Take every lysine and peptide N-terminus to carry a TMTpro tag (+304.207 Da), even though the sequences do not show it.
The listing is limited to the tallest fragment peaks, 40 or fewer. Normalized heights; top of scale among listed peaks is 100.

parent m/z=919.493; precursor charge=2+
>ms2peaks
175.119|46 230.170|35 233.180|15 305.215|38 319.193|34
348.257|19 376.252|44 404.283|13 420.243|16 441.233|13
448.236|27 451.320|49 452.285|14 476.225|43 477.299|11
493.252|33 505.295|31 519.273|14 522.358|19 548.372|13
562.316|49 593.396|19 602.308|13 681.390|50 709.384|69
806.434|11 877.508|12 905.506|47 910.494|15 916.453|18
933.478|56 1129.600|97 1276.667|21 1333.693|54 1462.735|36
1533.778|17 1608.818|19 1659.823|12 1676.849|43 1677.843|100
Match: AEGFPVPTIEW(+3.99)QR
Probability correct: 90%
Matched intensity: 63%
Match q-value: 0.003
Source protein: Papilin (Papln, Q9EPX2)
Measured neutral mass: 1836.971 Da
Matched peaks: 175.119 is y1+, 305.215 is cleaved tag, 348.257 is a1+, 376.252 is b1+, 441.233 is int(PTIE), 476.225 is y3-NH3+, 477.299 is a2+, 493.252 is y3+, 505.295 is b2+, 562.316 is b3+, 681.390 is a4+, 709.384 is b4+, 806.434 is b5+, 877.508 is a6+, 905.506 is b6+, 910.494 is prec-H2O++, 916.453 is y7-NH3+, 933.478 is y7+, 1129.600 is y9+, 1276.667 is y10+, 1333.693 is y11+, 1462.735 is y12+

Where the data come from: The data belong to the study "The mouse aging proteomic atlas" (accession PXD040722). Species sampled: Mus musculus. The protein sample was treated with trypsin for digestion. Tandem mass spectra were obtained on Orbitrap Fusion Lumos.